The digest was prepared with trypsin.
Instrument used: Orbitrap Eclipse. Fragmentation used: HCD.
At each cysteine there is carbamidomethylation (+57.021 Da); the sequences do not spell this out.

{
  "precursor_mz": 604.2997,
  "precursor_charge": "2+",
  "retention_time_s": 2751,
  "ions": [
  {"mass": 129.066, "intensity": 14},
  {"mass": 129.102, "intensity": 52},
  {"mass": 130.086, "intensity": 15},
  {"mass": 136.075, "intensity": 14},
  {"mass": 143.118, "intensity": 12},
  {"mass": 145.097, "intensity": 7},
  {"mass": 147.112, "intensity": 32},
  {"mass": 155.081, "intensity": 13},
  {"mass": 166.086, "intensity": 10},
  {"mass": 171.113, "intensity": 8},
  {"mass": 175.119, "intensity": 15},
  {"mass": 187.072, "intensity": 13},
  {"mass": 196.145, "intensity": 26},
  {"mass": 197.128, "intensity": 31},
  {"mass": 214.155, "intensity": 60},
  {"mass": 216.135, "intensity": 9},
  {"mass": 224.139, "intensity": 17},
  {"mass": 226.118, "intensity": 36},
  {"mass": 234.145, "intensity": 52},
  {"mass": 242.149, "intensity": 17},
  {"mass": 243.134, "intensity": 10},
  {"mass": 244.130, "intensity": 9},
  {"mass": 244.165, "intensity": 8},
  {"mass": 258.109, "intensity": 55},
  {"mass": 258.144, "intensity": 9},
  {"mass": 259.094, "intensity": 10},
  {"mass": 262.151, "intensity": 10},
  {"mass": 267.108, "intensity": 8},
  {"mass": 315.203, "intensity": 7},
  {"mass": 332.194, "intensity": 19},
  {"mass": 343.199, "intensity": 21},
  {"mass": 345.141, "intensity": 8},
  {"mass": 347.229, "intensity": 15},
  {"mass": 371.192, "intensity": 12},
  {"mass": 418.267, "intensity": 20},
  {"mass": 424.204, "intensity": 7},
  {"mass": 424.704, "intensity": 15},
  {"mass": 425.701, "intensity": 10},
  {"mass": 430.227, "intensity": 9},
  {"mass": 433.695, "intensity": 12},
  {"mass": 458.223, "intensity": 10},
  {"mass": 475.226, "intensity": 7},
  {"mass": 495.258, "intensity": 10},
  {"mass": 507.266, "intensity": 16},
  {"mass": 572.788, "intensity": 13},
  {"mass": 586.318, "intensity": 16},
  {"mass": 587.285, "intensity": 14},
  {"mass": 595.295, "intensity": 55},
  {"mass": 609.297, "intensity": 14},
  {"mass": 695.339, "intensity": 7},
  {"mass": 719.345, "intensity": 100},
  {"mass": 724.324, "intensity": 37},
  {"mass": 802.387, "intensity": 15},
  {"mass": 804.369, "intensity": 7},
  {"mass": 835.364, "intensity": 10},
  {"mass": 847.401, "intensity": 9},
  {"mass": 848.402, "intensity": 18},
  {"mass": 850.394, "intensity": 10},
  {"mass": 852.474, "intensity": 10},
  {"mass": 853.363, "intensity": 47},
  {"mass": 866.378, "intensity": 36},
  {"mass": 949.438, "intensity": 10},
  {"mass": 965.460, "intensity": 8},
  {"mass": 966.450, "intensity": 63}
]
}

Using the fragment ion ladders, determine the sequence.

The 2+ precursor ion, m/z 604.2997, has neutral mass 1206.585 Da.

We read the y series from the C-terminus, starting from water plus a proton (19.018):
y1 147.112: +128.094 = K
y3 332.194: +185.082 = perhaps A + N, or G + Q (order unknown)
y4 495.258: +163.064 = Y
y5 609.297: +114.039 = N
y6 724.324: +115.027 = D
y7 853.363: +129.039 = E
y8 966.450: +113.087 = L/I
Interval from the last y ion to the full peptide (MH+): 241.14 = perhaps L/I + Q (order unknown)

From these steps alone: [gap 241.14]LEDNY[gap 185.082]K. L = Leu or Ile.

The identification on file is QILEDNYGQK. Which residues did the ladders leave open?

The gap of 241.14 is QI, calculated 241.143.
The gap of 185.082 is GQ, calculated 185.080.
The peptide's calculated mass is 1206.588 Da.

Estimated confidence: near certain
Explained peaks: y(8) at 966.450, a(2) at 214.155, prec-H2O 2+ at 595.295, y(1)-H2O at 129.102, y(7) at 853.363, y(6) at 724.324, y(1) at 147.112, y(3) at 332.194, b(2) at 242.149, b(2)-H2O at 224.139, y(1)-NH3 at 130.086, y(5) at 609.297, immonium Y at 136.075, y(4) at 495.258, y(7)-H2O at 835.364, y(2)-NH3 at 258.144, b(6)-H2O at 695.339
Likely co-fragmented peptide: ATAVM(ox)PDGQFR (2+), giving y(1) at 175.119, b(3) at 244.130, b(4) at 343.199, y(4) at 507.266, b(6) at 587.285, y(6) at 719.345, y(7) at 866.378